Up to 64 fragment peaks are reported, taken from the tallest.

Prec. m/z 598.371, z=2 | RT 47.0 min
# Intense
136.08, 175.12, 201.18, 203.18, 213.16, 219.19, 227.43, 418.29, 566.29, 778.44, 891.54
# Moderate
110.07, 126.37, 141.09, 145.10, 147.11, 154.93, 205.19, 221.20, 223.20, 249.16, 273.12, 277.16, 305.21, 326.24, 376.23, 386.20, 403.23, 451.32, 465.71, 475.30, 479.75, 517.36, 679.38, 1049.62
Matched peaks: 136.08 is Y immonium; 175.12 is y1; 273.12 is y2-NH3; 305.21 is cleaved tag; 386.20 is y3-NH3; 403.23 is y3; 418.29 is b1; 517.36 is b2; 566.29 is y4; 679.38 is y5; 778.44 is y6
Suggested sequence: (itraq8)-IVIYIDR, 0.95
Share of listed intensity explained: 39%
Backbone bonds with an ion: 5 of 6
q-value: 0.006

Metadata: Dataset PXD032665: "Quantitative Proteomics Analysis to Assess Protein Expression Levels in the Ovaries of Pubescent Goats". Sample organism: Capra hircus. Ovarian proteins extracted, trypsin digested, iTRAQ labelled and pooled; Easy-nLC 1200 C18 nano-LC (60 min gradient) coupled to Orbitrap Exploris 480, nano-ESI positive, data-dependent acquisition with HCD. The sample: strain: Anhui white goat; material: ovary; itraq mix: prepubertal and pubertal ovaries. Digest: trypsin.